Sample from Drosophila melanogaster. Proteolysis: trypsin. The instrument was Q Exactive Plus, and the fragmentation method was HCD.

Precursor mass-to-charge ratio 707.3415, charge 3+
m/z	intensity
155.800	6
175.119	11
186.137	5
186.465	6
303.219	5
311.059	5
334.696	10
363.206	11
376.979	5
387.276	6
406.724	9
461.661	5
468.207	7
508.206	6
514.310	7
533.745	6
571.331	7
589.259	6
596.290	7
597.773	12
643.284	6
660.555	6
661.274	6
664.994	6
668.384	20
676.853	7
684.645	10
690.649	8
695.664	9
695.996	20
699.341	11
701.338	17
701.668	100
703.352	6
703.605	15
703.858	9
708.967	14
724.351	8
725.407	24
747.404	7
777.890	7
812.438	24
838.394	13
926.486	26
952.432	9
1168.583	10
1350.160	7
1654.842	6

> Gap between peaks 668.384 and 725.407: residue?
The gap comes to 57.023. The residue that fits is glycine (G), residue mass 57.021.

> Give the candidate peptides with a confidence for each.
RGPGNNQNNNQNSGPGPNKR
Reliability: 99%

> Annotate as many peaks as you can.
175.119	y1
186.137	a2
334.696	y6++
363.206	y7++
406.724	y8++
468.207	b9-NH3++
514.310	y4
533.745	b10++
571.331	y5
589.259	b11-NH3++
596.290	b6
597.773	b11++
668.384	y6
701.338	p-H2O+++
701.668	p-NH3+++
724.351	b7
725.407	y7
812.438	y8
838.394	b8
926.486	y9
952.432	b9
1168.583	y11

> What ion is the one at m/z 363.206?
The ion y7++ gives the peak at m/z 363.206; it corresponds to the last 7 residues (GPGPNKR), charge 2+.

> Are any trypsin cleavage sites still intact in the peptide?
Yes; the enzyme missed 2, after R1 and K19.

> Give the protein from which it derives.
LD07162p (vig, Q9V426), residues 450 to 469.

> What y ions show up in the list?
y1, y4, y5, y6, y7, y8, y9 and y11.